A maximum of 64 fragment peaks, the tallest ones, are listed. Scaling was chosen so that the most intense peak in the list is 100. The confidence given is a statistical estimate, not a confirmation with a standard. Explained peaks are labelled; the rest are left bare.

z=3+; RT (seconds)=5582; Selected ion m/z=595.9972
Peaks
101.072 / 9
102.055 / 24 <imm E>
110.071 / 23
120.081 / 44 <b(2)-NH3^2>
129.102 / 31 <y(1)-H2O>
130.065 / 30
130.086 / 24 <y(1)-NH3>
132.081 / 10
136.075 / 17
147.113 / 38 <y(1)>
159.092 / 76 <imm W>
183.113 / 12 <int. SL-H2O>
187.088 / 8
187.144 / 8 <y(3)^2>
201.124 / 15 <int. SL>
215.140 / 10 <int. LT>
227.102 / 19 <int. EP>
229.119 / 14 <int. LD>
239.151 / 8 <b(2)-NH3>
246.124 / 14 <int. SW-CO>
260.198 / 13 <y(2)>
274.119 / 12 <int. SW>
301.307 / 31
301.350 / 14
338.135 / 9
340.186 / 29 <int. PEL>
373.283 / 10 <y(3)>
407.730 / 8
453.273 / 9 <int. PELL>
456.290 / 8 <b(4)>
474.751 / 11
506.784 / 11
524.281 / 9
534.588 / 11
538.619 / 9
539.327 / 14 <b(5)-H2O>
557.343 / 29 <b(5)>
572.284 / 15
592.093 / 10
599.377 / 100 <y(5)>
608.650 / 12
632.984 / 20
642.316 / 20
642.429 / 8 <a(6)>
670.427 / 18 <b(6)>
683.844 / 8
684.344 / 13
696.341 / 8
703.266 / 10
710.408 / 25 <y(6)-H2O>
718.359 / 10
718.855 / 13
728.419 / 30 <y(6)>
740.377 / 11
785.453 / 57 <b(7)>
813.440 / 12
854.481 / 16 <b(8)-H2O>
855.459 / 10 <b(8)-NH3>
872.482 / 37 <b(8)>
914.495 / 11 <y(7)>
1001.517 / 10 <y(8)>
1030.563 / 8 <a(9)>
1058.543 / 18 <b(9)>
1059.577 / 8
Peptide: VRSLTLDSWEPELLK
Reliability: 99%
PTMs: none; Theoretical neutral mass: 1784.9672 Da; Intensity explained: 68%; Stretches of unproven order: V1-L4, P11-E12

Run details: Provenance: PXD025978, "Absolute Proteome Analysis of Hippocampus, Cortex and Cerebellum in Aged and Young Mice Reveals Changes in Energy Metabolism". Species sampled: Mus musculus. The sample: strain: C57BL/10J; extract: SDS lysate, MED FASP LysC and trypsin digest. Protease used: trypsin. Spectra were acquired by HCD fragmentation; the instrument was Q Exactive HF.